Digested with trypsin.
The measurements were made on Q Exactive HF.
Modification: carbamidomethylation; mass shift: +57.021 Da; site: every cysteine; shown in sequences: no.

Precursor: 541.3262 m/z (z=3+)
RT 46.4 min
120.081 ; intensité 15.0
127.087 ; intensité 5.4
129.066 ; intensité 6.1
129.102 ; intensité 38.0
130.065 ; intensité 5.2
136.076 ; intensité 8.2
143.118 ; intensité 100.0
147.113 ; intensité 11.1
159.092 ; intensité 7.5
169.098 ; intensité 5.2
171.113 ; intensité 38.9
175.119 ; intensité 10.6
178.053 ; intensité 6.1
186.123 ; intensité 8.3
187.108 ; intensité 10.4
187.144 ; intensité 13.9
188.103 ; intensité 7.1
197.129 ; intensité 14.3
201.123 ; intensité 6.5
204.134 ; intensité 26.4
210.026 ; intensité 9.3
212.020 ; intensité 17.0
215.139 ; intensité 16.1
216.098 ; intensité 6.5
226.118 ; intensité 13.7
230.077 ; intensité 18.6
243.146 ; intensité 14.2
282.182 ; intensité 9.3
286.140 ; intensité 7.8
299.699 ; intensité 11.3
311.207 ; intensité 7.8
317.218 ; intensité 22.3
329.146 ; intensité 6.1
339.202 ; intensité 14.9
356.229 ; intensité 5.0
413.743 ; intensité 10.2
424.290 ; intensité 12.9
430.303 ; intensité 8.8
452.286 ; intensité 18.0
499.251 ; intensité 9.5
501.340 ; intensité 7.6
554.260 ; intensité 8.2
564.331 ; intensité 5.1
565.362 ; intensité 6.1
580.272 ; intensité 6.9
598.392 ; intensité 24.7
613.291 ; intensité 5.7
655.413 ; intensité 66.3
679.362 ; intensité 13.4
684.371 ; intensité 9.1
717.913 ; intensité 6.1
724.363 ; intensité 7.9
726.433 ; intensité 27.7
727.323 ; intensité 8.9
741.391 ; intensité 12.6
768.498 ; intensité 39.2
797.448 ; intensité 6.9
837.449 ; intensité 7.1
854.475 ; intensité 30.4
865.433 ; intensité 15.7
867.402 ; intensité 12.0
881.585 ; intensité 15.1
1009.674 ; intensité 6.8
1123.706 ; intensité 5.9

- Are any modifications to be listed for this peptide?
  No, there is none to report.

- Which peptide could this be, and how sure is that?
  AVDNVNKIIGPALIGK
Est. probability: 99%

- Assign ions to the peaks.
  y1 147.113, y2 204.134, y3 317.218, y4 430.303, y5 501.340, y6 598.392, y6²⁺ 299.699, y7 655.413, y8 768.498, y9 881.585, y10 1009.674, y14²⁺ 726.433, b2 171.113, b3 286.140, b5 499.251, b6 613.291, b7 741.391, b8 854.475, y1-H2O 129.102, y2-H2O 186.123, y2-NH3 187.108, y14-NH3²⁺ 717.913, b7-NH3 724.363, b8-NH3 837.449, a2 143.118, internal PA 169.098, internal GPA 226.118, internal DN 230.077, internal NK 243.146, internal PAL 282.182, internal VDN 329.146, internal IGPA 339.202, internal NKI 356.229, internal PALIG 452.286

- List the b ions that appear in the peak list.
  b2, b3, b5, b6, b7 and b8.

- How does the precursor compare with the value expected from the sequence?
  +0.3 ppm, based on a calculated m/z of 541.3260.